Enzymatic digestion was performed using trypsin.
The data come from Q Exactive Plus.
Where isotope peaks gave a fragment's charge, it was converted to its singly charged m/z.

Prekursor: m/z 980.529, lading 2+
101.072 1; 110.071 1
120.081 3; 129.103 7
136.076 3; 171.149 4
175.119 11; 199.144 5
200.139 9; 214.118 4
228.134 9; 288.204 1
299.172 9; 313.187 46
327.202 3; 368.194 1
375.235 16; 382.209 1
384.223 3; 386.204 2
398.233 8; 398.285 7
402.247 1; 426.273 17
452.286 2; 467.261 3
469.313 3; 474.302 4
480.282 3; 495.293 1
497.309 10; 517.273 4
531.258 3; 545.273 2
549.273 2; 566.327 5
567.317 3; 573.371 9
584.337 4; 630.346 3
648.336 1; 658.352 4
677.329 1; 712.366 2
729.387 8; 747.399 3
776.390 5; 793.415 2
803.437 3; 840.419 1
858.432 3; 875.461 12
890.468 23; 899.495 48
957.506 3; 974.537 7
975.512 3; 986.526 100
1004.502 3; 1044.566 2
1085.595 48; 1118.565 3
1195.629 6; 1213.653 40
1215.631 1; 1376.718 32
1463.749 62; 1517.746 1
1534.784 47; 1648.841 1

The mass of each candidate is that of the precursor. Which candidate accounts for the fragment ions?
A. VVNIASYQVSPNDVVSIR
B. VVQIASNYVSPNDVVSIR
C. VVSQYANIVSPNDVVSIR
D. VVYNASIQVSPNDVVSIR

The peptide is VVNIASYQVSPNDVVSIR (A). b and y ions matched: 20 for A, 12 for B, 12 for C and 13 for D.

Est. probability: 99%
Peaks accounted for: imm Q at 101.072; imm Y at 136.076; a2 at 171.149; y1 at 175.119; b2 at 199.144; internal NI-CO at 200.139; internal VN at 214.118; internal NI at 228.134; y2 at 288.204; internal NIA at 299.172; b3 at 313.187; internal VNI at 327.202; y3 at 375.235; internal NIAS at 386.204; b4 at 426.273; a5 at 469.313; y4 at 474.302; b5-NH3 at 480.282; b5 at 497.309; b6-H2O at 566.327; b6-NH3 at 567.317; y5 at 573.371; b6 at 584.337; b7-H2O at 729.387; b7 at 747.399; b8-NH3 at 858.432; b8 at 875.461; y8 at 899.495; b9-NH3 at 957.506; b9 at 974.537; y9 at 986.526; y10 at 1085.595; y11 at 1213.653; y12 at 1376.718; y13 at 1463.749; y14-NH3 at 1517.746; y14 at 1534.784